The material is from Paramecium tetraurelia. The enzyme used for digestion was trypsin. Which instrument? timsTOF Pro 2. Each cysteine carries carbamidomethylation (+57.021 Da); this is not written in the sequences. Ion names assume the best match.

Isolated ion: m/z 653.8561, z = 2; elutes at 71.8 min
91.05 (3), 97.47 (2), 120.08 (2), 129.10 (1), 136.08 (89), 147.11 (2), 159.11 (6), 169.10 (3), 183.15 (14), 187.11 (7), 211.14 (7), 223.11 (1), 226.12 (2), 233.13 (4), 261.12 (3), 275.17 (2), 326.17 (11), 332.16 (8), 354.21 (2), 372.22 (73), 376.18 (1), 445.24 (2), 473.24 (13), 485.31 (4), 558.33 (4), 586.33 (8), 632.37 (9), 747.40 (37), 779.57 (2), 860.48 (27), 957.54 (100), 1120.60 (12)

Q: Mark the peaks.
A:
mz,ion
147.11,y1+ +K
275.17,y3+ +GA
372.22,y4+ +P
485.31,y5+ +I
632.37,y6+ +F
747.40,y7+ +D
860.48,y8+ +L
957.54,y9+ +P
1120.60,y10+ +Y
187.11,b2+ +VS
129.10,y1-H2O+
354.21,y4-H2O+
169.10,b2-H2O+
332.16,b3-H2O+
159.11,a2+
183.15,int. PL-CO
211.14,int. PL
226.12,int. PGA
233.13,int. YP-CO
261.12,int. YP
326.17,int. PLD
376.18,int. LDF
473.24,int. PLDF
120.08,imm(F)
136.08,imm(Y)

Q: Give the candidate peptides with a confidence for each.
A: VSYPLDFIPGAK, 0.99

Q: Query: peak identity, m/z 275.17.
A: At m/z 275.17: y3+, corresponding to the last 3 residues (GAK), charge 1+.

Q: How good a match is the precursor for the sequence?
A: The calculated value is m/z 653.8557, and the resulting error is +0.6 ppm.

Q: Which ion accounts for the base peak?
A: The ion y9+ gives the peak at m/z 957.54; it corresponds to the last 9 residues (PLDFIPGAK), charge 1+.

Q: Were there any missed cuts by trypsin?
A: None were missed.